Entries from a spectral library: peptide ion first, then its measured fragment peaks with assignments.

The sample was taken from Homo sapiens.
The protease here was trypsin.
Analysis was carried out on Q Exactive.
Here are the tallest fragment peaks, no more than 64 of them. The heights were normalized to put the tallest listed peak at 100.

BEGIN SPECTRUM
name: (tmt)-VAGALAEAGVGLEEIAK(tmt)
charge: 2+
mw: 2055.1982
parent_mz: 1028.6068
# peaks
#1 100.099	2
#2 110.067	4
#3 120.076	2
#4 132.135	4
#5 143.112	2
#6 171.105	2
#7 173.142	2
#8 175.148	2
#9 176.153	8
#10 178.243	10
#11 185.127	2 internal-AL
#12 186.152	2
#13 188.160	9
#14 201.086	2 internal-AE
#15 226.118	2
#16 229.167	2
#17 230.170	100 tag ion
#18 242.150	2 internal-GAL
#19 243.133	2 internal-LE
#20 248.180	3
#21 259.093	3 internal-EE
#22 287.192	5
#23 301.244	23 a1
#24 328.255	2
#25 329.239	29 b1
#26 356.714	2
#27 372.281	5 a2
#28 376.276	27 y1
#29 400.276	16 b2
#30 422.260	3
#31 429.303	3 a3
#32 447.314	27 y2
#33 450.253	2
#34 457.298	24 b3
#35 490.323	2
#36 500.340	14 a4
#37 521.292	5
#38 528.335	36 b4
#39 560.397	8 y3
#40 613.423	5 a5
#41 641.420	24 b5
#42 668.359	2
#43 684.466	2 a6
#44 689.441	7 y4
#45 712.457	17 b6
#46 813.504	5 a7
#47 818.483	4 y5
#48 841.500	18 b7
#49 911.496	2
#50 912.533	9 b8
#51 969.561	15 b9
#52 988.592	11 y7
#53 1041.649	2
#54 1068.626	5 b10
#55 1087.656	2 y8
#56 1125.651	3 b11
#57 1130.602	2
#58 1144.681	5 y9
#59 1215.718	3 y10
#60 1345.776	2
#61 1416.818	2
#62 1537.275	2
#63 1799.156	2
#64 1974.023	2
END SPECTRUM
How sure: very high, 99%

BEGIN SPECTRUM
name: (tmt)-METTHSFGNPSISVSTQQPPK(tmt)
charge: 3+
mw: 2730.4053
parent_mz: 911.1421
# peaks
#1 101.067	5
#2 110.071	44 imm(H)
#3 157.089	8
#4 167.073	9
#5 178.241	17
#6 185.090	8
#7 187.107	5 internal-SV
#8 207.113	9
#9 230.113	5 internal-TQ
#10 230.170	46 tag ion
#11 239.114	7 internal-TH
#12 248.180	6
#13 257.124	4 internal-QQ
#14 281.124	4
#15 285.694	4 y3^2+
#16 319.140	4 internal-FGN
#17 359.199	6
#18 361.139	5
#19 361.211	8 b1
#20 367.198	13
#21 375.272	7
#22 376.276	100 y1
#23 401.210	16
#24 406.202	11 b5-H2O^2+
#25 435.719	5
#26 444.725	10
#27 449.218	4
#28 462.259	5 a2
#29 473.329	83 y2
#30 489.248	4
#31 490.253	23 b2
#32 523.252	10 b7-H2O^2+
#33 532.257	5 b7^2+
#34 551.763	5 b8-H2O^2+
#35 570.382	88 y3
#36 591.301	21 b3
#37 594.787	6
#38 648.322	12
#39 664.354	13 a4
#40 666.318	10 b10^2+
#41 674.339	13 b4-H2O
#42 680.426	6 y4-H2O
#43 681.413	18 y4-NH3
#44 687.325	5
#45 692.349	51 b4
#46 800.884	9 b13-H2O^2+
#47 801.409	14 a5
#48 811.399	8 b5-H2O
#49 829.409	51 b5
#50 888.445	5 a6
#51 898.429	42 b6-H2O
#52 916.440	61 b6
#53 1014.581	5 y7
#54 1017.502	12 b17^2+
#55 1035.516	6 a7
#56 1045.503	6 b7-H2O
#57 1063.508	5 b7
#58 1120.530	39 b8
#59 1137.552	5
#60 1189.552	31
#61 1206.579	15 a9
#62 1216.560	10 b9-H2O
#63 1234.574	75 b9
#64 1400.650	11 b11-H2O
END SPECTRUM
How sure: very high, 99%

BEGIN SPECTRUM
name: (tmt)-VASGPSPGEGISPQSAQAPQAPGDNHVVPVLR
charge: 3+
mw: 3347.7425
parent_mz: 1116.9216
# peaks
#1 101.071	25 imm(Q)
#2 109.381	14
#3 111.384	13
#4 113.219	25
#5 115.087	31
#6 124.408	12
#7 124.904	16
#8 175.119	43 y1
#9 178.251	95
#10 197.128	22 internal-VP
#11 200.103	21 internal-AQ
#12 224.267	16
#13 226.119	96 internal-PQ
#14 230.170	65 tag ion
#15 271.950	18
#16 295.140	40 internal-SPQ-H2O
#17 297.155	34 internal-QAP
#18 301.243	34 a1
#19 313.149	30 internal-SPQ
#20 329.238	62 b1
#21 341.125	25
#22 372.279	20 a2
#23 376.999	19
#24 400.277	38 b2
#25 405.773	17
#26 484.325	81 y4
#27 487.307	51 b3
#28 521.208	35 internal-PGDNH
#29 526.318	20 b4-H2O
#30 541.262	24 internal-PGEGIS
#31 544.330	48 b4
#32 583.389	34 y5
#33 620.276	43 internal-PGDNHV
#34 682.465	21 y6
#35 700.420	71 a6
#36 710.404	21 b6-H2O
#37 719.342	32
#38 728.413	100 b6
#39 817.352	30
#40 933.564	78 y8
#41 1011.527	27 b9
#42 1068.550	65 b10
#43 1153.637	27 a11
#44 1181.629	37 b11
#45 1202.663	88 y11
#46 1203.644	24
#47 1268.672	42 b12
#48 1498.812	35 y14
END SPECTRUM
How sure: very high, 99%